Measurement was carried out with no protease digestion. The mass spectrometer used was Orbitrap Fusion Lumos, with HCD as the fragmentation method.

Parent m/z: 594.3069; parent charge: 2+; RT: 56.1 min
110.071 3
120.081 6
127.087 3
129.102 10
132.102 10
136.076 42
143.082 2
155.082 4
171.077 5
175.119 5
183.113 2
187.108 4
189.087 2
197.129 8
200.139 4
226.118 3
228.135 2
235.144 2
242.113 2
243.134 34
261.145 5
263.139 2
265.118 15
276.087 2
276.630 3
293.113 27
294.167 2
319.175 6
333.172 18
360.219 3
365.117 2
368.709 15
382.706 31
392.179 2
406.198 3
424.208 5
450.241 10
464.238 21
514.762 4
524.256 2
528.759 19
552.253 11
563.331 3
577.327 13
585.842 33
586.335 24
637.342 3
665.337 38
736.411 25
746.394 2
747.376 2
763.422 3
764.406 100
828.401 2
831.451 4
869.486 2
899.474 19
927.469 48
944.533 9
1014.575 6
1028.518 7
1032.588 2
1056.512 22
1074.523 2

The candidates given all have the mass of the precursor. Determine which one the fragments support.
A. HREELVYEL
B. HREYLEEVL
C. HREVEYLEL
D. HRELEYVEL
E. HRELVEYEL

The answer is A. Number of matched b and y ions: 14 for A, 6 for B, 7 for C, 11 for D and 10 for E.

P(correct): 0.99
Peak labels:
y1	132.102
y2	261.145
y3	424.208
b2	294.167
b4	552.253
b4++	276.630
b5	665.337
b5++	333.172
b6	764.406
b6++	382.706
b7	927.469
b7++	464.238
b8	1056.512
b8++	528.759
y2-H2O	243.134
y3-H2O	406.198
b6-H2O	746.394
b6-NH3	747.376
a4	524.256
a5	637.342
a6	736.411
a7	899.474
a8	1028.518
int. VY-CO	235.144
int. VY	263.139
int. YE-CO	265.118
int. YE	293.113
int. VYE	392.179
immonium H	110.071
immonium Y	136.076